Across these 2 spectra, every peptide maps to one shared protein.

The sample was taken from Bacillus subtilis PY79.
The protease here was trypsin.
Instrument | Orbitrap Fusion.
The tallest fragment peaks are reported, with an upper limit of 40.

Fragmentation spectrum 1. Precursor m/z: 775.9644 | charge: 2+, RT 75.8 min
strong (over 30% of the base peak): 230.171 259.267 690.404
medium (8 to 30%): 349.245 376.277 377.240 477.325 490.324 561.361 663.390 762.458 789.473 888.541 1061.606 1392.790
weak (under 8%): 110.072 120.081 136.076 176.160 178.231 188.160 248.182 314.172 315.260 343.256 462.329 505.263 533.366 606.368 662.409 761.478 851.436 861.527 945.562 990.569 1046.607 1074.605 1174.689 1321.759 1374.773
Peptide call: (+229.16)-FLAEVVGETK(+229.16) - 0.99
Fragment assignments: 120.081 (imm. F); 230.171 (cleaved tag); 314.172 (internal LAE); 349.245 (a1); 376.277 (y1); 377.240 (b1); 462.329 (a2); 477.325 (y2); 490.324 (b2); 533.366 (a3); 561.361 (b3); 606.368 (y3); 662.409 (a4); 663.390 (y4); 690.404 (b4); 761.478 (a5); 762.458 (y5); 789.473 (b5); 861.527 (y6); 888.541 (b6); 945.562 (b7); 990.569 (y7); 1046.607 (a8); 1061.606 (y8); 1074.605 (b8); 1174.689 (y9)

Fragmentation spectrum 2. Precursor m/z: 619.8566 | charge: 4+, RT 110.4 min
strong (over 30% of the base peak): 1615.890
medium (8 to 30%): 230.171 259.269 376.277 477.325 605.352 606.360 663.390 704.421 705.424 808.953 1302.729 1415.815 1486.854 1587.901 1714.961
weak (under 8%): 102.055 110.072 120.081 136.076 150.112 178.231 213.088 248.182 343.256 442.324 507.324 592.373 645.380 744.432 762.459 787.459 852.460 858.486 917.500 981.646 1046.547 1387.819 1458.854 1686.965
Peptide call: (+229.16)-IVVQ(+0.98)AEREFLAEVVGETK(+229.16) - 0.90
Fragment assignments: 102.055 (imm. E); 120.081 (imm. F); 230.171 (cleaved tag); 343.256 (b1); 376.277 (y1); 442.324 (b2); 477.325 (y2); 645.380 (y4-H2O); 663.390 (y4); 762.459 (y5); 1302.729 (b9); 1387.819 (a10); 1415.815 (b10); 1458.854 (a11); 1486.854 (b11); 1587.901 (a12); 1615.890 (b12); 1686.965 (a13); 1714.961 (b13)

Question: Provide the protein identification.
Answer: Spore coat protein E (cotE, P14016).

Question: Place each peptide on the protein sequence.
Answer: IVVQAEREFLAEVVGETK (125-142), FLAEVVGETK (133-142).

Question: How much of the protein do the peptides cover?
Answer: 18 of the 181 residues, or 10%.